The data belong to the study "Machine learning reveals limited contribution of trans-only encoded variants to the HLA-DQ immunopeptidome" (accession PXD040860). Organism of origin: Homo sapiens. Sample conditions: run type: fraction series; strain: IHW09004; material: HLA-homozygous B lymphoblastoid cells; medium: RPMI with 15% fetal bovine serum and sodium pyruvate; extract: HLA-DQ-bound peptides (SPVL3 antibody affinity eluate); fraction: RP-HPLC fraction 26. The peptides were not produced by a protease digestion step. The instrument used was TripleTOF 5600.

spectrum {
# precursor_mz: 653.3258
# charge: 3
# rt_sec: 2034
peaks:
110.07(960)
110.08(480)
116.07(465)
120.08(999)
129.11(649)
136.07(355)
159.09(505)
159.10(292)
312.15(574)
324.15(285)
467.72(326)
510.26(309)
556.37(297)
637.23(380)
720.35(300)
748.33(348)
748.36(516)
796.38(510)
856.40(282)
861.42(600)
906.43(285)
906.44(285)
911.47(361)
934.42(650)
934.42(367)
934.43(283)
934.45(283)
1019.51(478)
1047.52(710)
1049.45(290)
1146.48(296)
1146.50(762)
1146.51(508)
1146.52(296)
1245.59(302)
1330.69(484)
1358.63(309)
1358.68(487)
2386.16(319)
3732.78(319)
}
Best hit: LPEMRAYWPDVIHSFP, 90%
Molecular formula: C93H132N22O23S | Theoretical neutral mass: 1956.9556 Da | Matched intensity: 43% | Bonds covered: 4 of 15 | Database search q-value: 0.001 | Protein's organism: Homo sapiens | Stretches of unproven order: L1-Y7, P9-V11, I12-F15
Fragment annotation: 116.07 y1; 911.47 y8; 861.42 b7; 1047.52 b8; 1358.68 b11; 796.38 y7-H2O; 1019.51 a8; 1330.69 a11; 312.15 internal PDV; 110.07 immonium H; 120.08 immonium F; 136.07 immonium Y; 159.09 immonium W